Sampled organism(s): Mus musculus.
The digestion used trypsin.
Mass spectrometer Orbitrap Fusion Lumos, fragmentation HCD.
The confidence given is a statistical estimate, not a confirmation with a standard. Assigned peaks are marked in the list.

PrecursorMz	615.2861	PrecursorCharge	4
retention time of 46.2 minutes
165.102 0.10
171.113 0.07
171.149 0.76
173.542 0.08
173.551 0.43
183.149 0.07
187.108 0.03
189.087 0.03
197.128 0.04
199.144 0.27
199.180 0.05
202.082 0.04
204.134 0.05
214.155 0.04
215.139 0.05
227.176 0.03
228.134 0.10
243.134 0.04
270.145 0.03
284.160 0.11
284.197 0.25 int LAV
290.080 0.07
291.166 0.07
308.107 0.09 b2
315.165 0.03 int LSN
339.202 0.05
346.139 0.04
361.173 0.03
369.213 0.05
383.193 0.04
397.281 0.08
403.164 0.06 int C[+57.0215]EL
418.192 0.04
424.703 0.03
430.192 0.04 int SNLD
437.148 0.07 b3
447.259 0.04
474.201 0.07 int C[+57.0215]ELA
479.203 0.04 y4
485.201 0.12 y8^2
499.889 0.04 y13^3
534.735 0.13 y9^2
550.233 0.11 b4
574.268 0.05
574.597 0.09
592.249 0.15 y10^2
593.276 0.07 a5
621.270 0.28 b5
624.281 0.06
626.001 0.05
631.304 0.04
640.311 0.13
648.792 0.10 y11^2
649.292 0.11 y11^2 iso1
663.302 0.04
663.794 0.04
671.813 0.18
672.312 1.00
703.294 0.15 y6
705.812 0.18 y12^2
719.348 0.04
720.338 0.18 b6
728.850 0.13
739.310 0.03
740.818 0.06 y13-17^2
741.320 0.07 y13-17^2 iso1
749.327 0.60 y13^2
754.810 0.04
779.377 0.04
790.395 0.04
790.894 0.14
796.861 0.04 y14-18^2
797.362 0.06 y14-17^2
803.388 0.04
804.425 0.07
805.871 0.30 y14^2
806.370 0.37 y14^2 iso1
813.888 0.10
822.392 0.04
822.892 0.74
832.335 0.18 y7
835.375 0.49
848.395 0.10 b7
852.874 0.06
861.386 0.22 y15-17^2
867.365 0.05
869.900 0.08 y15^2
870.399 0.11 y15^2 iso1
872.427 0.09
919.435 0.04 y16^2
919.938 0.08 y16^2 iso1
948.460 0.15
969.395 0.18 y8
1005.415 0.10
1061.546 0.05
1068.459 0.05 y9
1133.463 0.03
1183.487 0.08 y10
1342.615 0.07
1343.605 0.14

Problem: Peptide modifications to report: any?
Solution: Yes, modified as follows: carbamidomethylation on C2 and carbamidomethylation on C18.

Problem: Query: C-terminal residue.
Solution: The residue is arginine (R).

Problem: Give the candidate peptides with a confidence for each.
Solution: FC[+57.0215]ELAVQLSNLDVHESHC[+57.0215]GSR
ID confidence: high, 99%

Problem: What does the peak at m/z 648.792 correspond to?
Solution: The annotation at m/z 648.792 is y11^2, which stands for the last 11 residues (LDVHESHCGSR), charge 2+.

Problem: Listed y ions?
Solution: y4, y6, y7, y8, y9, y10, y11, y12, y13, y14, y15 and y16.

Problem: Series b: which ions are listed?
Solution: b2, b3, b4, b5, b6 and b7.

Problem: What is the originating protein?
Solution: XIAP-associated factor 1 (Xaf1, Q5NBU8), residues 69 to 89.